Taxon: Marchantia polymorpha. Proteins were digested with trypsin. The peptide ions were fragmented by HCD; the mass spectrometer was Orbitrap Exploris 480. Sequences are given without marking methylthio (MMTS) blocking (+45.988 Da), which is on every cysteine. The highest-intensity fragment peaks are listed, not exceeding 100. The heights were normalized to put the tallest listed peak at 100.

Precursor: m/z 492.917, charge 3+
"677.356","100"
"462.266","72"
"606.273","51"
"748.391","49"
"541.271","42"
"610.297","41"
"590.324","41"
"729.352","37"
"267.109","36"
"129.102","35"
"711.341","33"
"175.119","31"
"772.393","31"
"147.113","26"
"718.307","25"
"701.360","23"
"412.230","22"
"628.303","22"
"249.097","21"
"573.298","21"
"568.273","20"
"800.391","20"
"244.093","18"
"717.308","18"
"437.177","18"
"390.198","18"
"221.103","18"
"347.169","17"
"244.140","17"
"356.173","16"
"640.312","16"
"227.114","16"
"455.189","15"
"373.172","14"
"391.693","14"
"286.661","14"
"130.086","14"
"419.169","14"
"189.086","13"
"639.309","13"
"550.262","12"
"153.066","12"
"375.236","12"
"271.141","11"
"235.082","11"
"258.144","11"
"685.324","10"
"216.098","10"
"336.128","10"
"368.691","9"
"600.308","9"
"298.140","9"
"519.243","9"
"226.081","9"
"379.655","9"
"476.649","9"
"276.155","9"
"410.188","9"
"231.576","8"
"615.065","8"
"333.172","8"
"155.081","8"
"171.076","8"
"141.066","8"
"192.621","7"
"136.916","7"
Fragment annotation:
| m/z | ion |
|---|---|
| 175.119 | y(1) +R |
| 375.236 | y(3) +TV |
| 462.266 | y(4) +S |
| 590.324 | y(5) +Q |
| 677.356 | y(6) +S |
| 748.391 | y(7) +A |
| 244.140 | b(2) +SR |
| 412.230 | b(4) +PA |
| 541.271 | b(5) +E |
| 271.141 | b(5)²⁺ |
| 628.303 | b(6) +S |
| 729.352 | b(7) +T |
| 800.391 | b(8) +A |
| 573.298 | y(5)-NH3 |
| 286.661 | y(5)-H2O²⁺ |
| 227.114 | b(2)-NH3 |
| 610.297 | b(6)-H2O |
| 711.341 | b(7)-H2O |
| 356.173 | b(7)-H2O²⁺ |
| 391.693 | b(8)-H2O²⁺ |
| 600.308 | a(6) |
| 701.360 | a(7) |
| 772.393 | a(8) |
| 171.076 | int(ST-H2O) |
| 189.086 | int(ST) |
| 216.098 | int(SQ) |
| 298.140 | int(PAE) |
Candidate: SRPAESTASQSTVR
Estimated probability: 0.99
Bond coverage: 10 of 13; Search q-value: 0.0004; Termini: one end was not made by the enzyme; Order taken from the database: S1-R2, P3-A4, T12-V13